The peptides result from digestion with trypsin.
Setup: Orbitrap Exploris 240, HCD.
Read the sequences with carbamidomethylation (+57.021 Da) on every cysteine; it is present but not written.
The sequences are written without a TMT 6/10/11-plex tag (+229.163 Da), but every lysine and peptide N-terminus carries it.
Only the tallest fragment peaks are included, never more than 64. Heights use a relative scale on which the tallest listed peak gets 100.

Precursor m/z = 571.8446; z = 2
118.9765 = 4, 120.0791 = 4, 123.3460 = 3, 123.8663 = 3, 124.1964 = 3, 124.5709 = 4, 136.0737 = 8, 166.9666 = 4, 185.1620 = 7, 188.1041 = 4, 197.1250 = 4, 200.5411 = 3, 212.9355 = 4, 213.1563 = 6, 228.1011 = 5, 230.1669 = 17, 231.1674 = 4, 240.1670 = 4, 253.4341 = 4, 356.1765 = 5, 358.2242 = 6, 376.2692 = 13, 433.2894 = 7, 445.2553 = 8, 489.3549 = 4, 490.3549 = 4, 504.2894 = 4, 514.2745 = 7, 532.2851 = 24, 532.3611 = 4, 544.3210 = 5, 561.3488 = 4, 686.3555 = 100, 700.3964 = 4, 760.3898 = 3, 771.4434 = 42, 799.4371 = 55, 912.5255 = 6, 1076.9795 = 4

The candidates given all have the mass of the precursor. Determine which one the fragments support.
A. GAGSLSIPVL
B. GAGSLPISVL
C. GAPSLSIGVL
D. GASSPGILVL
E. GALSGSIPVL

D - GASSPGILVL.

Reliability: firm, 99%
Annotated peaks:
213.1563,y2-18
230.1669,tag ion
231.1674,y2
358.2242,b2
445.2553,b3
504.2894,a4
514.2745,b4-18
532.2851,b4
686.3555,b6
771.4434,a7
799.4371,b7
912.5255,b8